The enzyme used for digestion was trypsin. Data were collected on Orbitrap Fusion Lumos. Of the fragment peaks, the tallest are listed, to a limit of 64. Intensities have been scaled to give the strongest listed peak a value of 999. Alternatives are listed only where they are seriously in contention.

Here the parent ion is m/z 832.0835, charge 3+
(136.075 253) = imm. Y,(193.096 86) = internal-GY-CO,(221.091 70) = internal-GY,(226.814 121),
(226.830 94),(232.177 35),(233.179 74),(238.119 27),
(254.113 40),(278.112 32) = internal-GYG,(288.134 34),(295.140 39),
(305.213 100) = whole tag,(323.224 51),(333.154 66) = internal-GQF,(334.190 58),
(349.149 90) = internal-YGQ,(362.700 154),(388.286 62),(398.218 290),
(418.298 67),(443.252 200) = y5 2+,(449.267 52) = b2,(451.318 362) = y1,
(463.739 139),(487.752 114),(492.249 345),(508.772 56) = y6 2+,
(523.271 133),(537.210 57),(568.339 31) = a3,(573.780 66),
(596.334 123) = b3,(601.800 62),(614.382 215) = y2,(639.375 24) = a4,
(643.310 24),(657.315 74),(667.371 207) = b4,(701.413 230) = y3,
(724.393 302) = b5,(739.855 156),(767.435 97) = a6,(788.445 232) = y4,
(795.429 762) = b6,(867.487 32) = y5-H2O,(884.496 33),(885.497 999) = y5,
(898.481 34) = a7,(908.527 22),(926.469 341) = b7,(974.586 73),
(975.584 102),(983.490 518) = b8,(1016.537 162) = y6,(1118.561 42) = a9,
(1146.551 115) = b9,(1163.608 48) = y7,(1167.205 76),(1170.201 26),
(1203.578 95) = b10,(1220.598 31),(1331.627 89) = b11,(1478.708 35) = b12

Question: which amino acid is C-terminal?
K = lysine.

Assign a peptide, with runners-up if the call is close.
(+304.21)-GSFAGAMGYGQFMPSSYK(+304.21)
Match confidence: 99%

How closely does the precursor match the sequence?
Theoretical m/z = 832.0845, thus error = -1.2 ppm.

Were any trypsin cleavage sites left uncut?
No missed sites.